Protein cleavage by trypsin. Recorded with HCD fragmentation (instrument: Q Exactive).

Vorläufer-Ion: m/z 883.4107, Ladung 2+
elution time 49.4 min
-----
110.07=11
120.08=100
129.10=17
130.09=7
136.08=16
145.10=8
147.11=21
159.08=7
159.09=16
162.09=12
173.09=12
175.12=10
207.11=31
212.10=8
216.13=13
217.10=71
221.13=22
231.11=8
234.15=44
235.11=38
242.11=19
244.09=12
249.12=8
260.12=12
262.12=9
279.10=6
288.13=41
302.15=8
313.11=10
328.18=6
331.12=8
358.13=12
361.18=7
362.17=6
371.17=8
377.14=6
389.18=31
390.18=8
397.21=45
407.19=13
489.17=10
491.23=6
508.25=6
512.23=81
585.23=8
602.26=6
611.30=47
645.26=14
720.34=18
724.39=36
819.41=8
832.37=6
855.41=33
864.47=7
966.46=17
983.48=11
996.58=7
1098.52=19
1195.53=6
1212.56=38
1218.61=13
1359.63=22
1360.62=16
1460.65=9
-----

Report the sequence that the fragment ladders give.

For precursor m/z 883.4107 and charge 2+: neutral mass 1764.807 Da.

y series, reading in from the C-terminus, initial value water plus a proton (19.018):
y1 147.11: +128.09 = K
y2 234.15: +87.04 = S
y3 397.21: +163.06 = Y
y4 512.23: +115.02 = D
y5 611.30: +99.07 = V
y6 724.39: +113.09 = L/I
y7 855.41: +131.02 = M
y8 983.48: +128.07 = Q
y9 1098.52: +115.04 = D
y10 1212.56: +114.04 = N
y11 1359.63: +147.07 = F
Taking the last y ion from MH+ leaves 406.18 = a gap, left open

b ions read from the N-terminal end; the starting point is a proton (1.007):
b2 235.11: +234.10 = a gap that could be A + Y, or F + S, or H + P
b4 407.19: +172.08 = a gap that could be A + T

What the steps support is [234.10][172.08]FNDQMLVDYSK; they leave the rest open. I and L are not distinguished.

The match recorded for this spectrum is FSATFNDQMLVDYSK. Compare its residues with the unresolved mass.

234.10: FS, 234.100 by calculation
172.08: AT, 172.085 by calculation
Whole peptide: calculated 1764.803 Da, measured 1764.807.

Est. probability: 99%
Explained peaks:
m/z 147.11: y1 +K
m/z 234.15: y2 +S
m/z 397.21: y3 +Y
m/z 512.23: y4 +D
m/z 611.30: y5 +V
m/z 724.39: y6 +L
m/z 855.41: y7 +M
m/z 983.48: y8 +Q
m/z 1098.52: y9 +D
m/z 1212.56: y10 +N
m/z 1359.63: y11 +F
m/z 235.11: b2 +FS
m/z 407.19: b4 +AT
m/z 129.10: y1-H2O
m/z 130.09: y1-NH3
m/z 216.13: y2-H2O
m/z 966.46: y8-NH3
m/z 1195.53: y10-NH3
m/z 217.10: b2-H2O
m/z 288.13: b3-H2O
m/z 389.18: b4-H2O
m/z 207.11: a2
m/z 145.10: internal AT-CO
m/z 159.08: internal SA
m/z 173.09: internal AT
m/z 221.13: internal TF-CO
m/z 231.11: internal TF-H2O
m/z 242.11: internal SAT-H2O
m/z 244.09: internal DQ
m/z 249.12: internal TF
m/z 260.12: internal SAT
m/z 262.12: internal FN
m/z 279.10: internal DY
m/z 358.13: internal NDQ
m/z 377.14: internal FND
m/z 489.17: internal NDQM
m/z 120.08: imm F
m/z 136.08: imm Y